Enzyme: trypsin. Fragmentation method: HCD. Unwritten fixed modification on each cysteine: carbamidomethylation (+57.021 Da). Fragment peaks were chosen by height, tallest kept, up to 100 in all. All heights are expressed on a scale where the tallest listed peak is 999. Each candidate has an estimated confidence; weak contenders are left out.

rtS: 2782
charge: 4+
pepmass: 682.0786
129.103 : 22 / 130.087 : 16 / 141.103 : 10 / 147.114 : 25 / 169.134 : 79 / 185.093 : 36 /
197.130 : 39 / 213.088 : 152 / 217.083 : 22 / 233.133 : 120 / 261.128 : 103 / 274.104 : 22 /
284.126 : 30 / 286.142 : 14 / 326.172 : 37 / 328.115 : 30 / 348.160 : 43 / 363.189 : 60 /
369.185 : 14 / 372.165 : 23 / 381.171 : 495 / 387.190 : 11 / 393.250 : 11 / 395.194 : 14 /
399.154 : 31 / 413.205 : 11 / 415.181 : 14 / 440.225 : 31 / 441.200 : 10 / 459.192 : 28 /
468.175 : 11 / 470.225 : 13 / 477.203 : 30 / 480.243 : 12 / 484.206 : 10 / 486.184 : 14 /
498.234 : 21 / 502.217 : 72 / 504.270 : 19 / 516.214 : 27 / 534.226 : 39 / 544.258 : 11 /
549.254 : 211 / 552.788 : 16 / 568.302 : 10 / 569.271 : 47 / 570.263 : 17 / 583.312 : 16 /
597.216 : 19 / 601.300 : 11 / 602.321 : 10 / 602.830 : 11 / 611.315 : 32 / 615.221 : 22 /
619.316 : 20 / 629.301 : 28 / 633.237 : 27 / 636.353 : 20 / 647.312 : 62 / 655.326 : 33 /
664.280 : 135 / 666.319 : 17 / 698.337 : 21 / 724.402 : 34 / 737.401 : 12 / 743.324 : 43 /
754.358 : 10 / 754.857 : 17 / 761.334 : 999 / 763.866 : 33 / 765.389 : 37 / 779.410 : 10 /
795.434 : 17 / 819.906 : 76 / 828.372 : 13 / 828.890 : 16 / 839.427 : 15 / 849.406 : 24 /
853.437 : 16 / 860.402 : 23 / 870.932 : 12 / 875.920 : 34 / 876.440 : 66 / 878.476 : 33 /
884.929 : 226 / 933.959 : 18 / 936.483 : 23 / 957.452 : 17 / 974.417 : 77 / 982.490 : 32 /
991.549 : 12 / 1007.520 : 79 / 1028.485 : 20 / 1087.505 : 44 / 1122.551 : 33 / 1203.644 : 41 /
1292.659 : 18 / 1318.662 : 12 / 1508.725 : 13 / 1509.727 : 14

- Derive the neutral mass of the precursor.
  2724.285 Da, found by subtracting 1.00728 from the m/z and multiplying the difference by 4.

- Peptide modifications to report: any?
  Yes, it bears oxidation on M1.

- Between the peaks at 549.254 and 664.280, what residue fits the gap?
  Observed 115.026, residue mass 115.027, matched to aspartate (D).

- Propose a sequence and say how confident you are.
  M(ox)ISEGLDPDLLERPDAPVPDGESEK [very high]

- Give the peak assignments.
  {"129.103": "y_1-H2O", "130.087": "y_1-NH3", "147.114": "y_1", "185.093": "int. DP-CO", "197.130": "b_2-CH4SO", "213.088": "int. DP", "217.083": "int. SE", "233.133": "a_2", "261.128": "b_2", "274.104": "int. SEG", "284.126": "int. PDA", "286.142": "int. GLD", "326.172": "int. LDP", "328.115": "int. DPD", "348.160": "b_3", "363.189": "y_3", "372.165": "y_7-H2O++", "381.171": "y_7++", "387.190": "int. ISEG", "399.154": "int. PDGE", "413.205": "b_4-CH4SO", "415.181": "int. EGLD", "440.225": "int. RPDA", "441.200": "int. LDPD", "459.192": "b_4-H2O", "470.225": "y_9-H2O++", "477.203": "b_4", "486.184": "int. PDGES", "498.234": "int. ERPD", "516.214": "b_5-H2O", "534.226": "b_5", "549.254": "y_5", "568.302": "int. PDLLE", "583.312": "b_6-CH4SO", "619.316": "a_6", "629.301": "b_6-H2O", "647.312": "b_6", "655.326": "y_18+++", "664.280": "y_6", "698.337": "b_7-CH4SO", "724.402": "int. PDLLER", "743.324": "y_7-H2O", "754.358": "y_14-H2O++", "754.857": "y_14-NH3++", "761.334": "y_7", "819.906": "y_15++", "849.406": "b_15++", "860.402": "y_8", "875.920": "b_16-H2O++", "876.440": "y_16++", "884.929": "b_16++", "933.959": "y_17++", "957.452": "y_9", "974.417": "b_9", "982.490": "y_18++", "1028.485": "y_10", "1087.505": "b_10"}

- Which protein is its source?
  WASH complex subunit 3 (WASHC3, Q9Y3C0), residues 156 to 180.